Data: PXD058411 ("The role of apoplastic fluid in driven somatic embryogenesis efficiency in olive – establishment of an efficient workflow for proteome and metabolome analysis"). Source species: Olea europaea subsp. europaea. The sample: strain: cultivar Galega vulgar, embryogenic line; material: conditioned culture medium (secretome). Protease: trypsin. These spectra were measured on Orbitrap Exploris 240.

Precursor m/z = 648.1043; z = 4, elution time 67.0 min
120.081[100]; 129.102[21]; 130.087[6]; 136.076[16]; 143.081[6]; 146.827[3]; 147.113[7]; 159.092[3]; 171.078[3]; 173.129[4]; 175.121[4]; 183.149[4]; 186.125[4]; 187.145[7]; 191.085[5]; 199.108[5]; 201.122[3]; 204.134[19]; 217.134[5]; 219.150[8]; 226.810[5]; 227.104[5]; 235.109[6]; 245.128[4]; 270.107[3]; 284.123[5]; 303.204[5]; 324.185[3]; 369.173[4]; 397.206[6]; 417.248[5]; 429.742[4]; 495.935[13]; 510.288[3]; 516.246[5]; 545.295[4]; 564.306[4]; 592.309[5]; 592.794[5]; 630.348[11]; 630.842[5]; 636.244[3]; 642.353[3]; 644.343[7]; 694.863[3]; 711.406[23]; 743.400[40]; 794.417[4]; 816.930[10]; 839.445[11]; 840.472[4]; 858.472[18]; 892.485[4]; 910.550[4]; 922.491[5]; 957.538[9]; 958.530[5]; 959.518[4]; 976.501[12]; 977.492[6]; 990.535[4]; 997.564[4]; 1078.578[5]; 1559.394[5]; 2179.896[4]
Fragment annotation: {"120.081": "F immonium", "129.102": "y1-H2O", "130.087": "y1-NH3", "147.113": "y1", "186.125": "y2-H2O", "187.145": "a2", "199.108": "internal PE-CO", "204.134": "y2", "217.134": "internal FP-CO", "227.104": "internal PE", "245.128": "internal FP", "270.107": "internal PGD", "284.123": "internal PEG", "303.204": "y3", "397.206": "internal PEGL", "417.248": "y4", "429.742": "b8²⁺", "495.935": "y13³⁺", "516.246": "internal PGDVF", "545.295": "y9²⁺", "564.306": "y5", "630.348": "y11²⁺", "694.863": "y12²⁺", "711.406": "b7", "743.400": "y13²⁺", "816.930": "y14²⁺", "839.445": "y7", "840.472": "b8-H2O", "858.472": "b8", "957.538": "b9", "976.501": "y8", "1078.578": "b19-NH3²⁺"}
Likeliest peptide: TLKPGDVFVFPEGLIHFQFNVGK, 0.99
Modified residues: none; Elemental formula: C125H185N29O31; Mass error: +3.5 ppm; Intensity explained: 71%; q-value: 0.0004; Observed mass: 2588.388 Da; Residues the ladder does not order: T1-V7, G13-L14, F17-Q18